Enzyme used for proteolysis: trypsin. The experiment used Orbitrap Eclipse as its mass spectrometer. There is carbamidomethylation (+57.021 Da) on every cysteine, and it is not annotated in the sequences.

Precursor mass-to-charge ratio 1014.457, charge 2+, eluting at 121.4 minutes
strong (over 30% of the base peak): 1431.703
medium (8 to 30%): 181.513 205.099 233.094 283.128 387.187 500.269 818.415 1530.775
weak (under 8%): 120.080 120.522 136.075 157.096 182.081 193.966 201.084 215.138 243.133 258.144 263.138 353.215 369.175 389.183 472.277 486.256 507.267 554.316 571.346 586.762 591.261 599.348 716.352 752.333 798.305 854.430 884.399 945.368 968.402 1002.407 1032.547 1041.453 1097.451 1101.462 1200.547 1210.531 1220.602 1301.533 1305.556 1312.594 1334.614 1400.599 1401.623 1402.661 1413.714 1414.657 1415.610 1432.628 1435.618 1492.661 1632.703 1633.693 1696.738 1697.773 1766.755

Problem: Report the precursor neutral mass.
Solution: Applying (m/z − 1.00728) × 2 yields 2026.899 Da.

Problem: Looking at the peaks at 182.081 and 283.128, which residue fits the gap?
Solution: The gap comes to 101.047. The residue that fits is threonine (T), residue mass 101.048.

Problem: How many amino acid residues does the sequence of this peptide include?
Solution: 18 residues in total.

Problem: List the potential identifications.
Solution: {"TMVGFGPEDDHFVAELTY": "99%"}

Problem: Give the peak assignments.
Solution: 233.094 (b2+), 205.099 (a2+), 283.128 (y2+), 1492.661 (y13+), 1633.693 (b15+ iso1), 1435.618 (y12+), 1632.703 (b15+), 1696.738 (y15+), 1432.628 (b13+), 136.075 (immonium Y), 389.183 (b4+), 120.080 (immonium F), 182.081 (y1+), 752.333 (b14++)